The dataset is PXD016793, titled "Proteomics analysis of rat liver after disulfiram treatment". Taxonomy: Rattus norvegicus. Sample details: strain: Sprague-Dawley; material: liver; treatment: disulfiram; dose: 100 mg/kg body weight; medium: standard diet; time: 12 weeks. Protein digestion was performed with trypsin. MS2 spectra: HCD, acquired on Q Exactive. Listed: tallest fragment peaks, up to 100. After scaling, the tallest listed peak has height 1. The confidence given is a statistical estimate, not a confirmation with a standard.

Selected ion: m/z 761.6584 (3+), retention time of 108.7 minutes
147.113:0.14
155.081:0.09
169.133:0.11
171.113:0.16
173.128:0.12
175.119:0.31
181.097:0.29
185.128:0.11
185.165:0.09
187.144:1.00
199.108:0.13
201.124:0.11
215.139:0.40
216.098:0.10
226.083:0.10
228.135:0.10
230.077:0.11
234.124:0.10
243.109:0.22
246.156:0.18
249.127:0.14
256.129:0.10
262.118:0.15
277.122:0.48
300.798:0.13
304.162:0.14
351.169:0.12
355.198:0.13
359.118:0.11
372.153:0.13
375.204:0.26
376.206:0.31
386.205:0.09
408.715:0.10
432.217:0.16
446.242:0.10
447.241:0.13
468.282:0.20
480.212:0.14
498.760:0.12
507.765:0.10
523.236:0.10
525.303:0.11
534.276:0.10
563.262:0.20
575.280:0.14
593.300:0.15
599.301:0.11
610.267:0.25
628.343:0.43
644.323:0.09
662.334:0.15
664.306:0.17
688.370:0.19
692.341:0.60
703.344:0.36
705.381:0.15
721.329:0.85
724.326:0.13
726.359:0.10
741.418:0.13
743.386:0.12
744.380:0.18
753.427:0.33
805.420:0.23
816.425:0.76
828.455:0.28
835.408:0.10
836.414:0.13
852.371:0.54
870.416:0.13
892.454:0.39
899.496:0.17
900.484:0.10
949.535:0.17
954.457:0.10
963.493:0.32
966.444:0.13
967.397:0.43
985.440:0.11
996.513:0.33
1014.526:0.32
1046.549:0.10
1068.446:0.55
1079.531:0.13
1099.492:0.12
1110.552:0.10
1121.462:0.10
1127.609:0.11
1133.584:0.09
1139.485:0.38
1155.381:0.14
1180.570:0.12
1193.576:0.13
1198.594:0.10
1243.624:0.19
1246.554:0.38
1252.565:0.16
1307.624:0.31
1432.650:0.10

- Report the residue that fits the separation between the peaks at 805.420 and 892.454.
  Taking the difference yields 87.034, in agreement with serine (S), residue mass 87.032.

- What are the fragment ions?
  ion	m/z
y1 +R	175.119
y2 +A	246.156
y6	692.341
y7 +L	805.420
y8 +S	892.454
y9 +A	963.493
y10 +F	1110.552
y11^2+ +S	599.301
b2 +NQ	243.109
b3 +E	372.153
y6-CH4SO	628.343
y8-CH4SO	828.455
y9-CH4SO	899.496
y11-NH3	1180.570
b2-NH3	226.083
b10-H2O	1155.381

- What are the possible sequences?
  NQESC[Carbamidomethyl]GSC[Carbamidomethyl]YSFASLGM[Oxidation]LEAR
Estimated probability: 90%
Other possibilities: -